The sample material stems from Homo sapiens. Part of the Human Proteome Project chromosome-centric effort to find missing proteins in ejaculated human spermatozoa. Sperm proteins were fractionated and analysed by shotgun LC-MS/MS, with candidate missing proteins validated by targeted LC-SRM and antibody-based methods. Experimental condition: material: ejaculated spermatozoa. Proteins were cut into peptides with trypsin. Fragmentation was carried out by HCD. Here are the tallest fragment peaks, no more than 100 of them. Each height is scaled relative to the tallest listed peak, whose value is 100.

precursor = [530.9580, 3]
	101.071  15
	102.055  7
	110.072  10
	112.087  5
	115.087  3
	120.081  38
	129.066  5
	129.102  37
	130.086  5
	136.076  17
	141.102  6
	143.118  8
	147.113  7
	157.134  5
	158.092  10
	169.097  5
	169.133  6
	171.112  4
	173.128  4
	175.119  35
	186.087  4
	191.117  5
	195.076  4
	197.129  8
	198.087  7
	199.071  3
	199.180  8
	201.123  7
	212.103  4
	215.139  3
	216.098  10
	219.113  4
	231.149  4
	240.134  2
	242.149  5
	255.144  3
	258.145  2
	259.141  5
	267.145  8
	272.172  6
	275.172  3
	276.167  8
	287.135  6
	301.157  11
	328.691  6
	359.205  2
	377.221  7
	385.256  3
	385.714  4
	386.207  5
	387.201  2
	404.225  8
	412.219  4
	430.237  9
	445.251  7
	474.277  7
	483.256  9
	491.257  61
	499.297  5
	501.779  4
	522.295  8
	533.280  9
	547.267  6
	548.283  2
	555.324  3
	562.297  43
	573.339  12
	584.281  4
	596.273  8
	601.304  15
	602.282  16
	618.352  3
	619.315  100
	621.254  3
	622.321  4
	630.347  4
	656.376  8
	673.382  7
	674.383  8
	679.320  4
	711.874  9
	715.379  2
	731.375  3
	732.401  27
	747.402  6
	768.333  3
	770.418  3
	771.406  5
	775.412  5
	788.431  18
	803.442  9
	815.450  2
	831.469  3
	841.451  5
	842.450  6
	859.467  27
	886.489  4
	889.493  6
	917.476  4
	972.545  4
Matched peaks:
- 619.315: y5
- 491.257: y4
- 120.081: imm(F)
- 175.119: y1
- 732.401: y6
- 859.467: b8
- 788.431: b7
- 101.071: imm(Q)
- 601.304: y5-H2O
- 573.339: b5
- 301.157: y5-H2O(2+)
- 158.092: y1-NH3
- 216.098: int. TN
- 430.237: b8(2+)
- 483.256: int. PVTNA
- 803.442: y7
- 656.376: b6-H2O
- 276.167: y2
- 197.129: int. PV
- 674.383: b6
- 404.225: y3
- 201.123: int. VT
- 377.221: b3
- 198.087: int. TN-H2O
- 169.133: int. PV-CO
- 328.691: b6-H2O(2+)
- 842.450: b8-H2O 13C
- 287.135: int. TNA
- 771.406: b7-NH3
- 841.451: b8-H2O
- 259.141: y2-NH3
- 112.087: imm(R-NH3)
- 242.149: int. LQ
- 972.545: b9
- 173.128: int. VT-CO
- 917.476: y8
- 186.087: int. NA
- 385.714: b7-H2O(2+)
- 412.219: int. PVTN
- 555.324: b5-H2O
- 831.469: a8
- 770.418: b7-H2O
- 359.205: b3-H2O
- 387.201: y3-NH3
- 715.379: y6-NH3
Candidate: KTFPVTNALQSQTR, 99%
Modified residues: none | Calculated monoisotopic mass: 1589.8526 Da | Error: -0.2 ppm | Intensity explained: 60% | Backbone bonds with an ion: 10 of 13 | From protein: Spermatogenesis-associated protein 31D1 (SPATA31D1, Q6ZQQ2) | Position in protein: 1145-1158 | Species: Homo sapiens | Residues the ladder does not order: K1-F3, P4-V5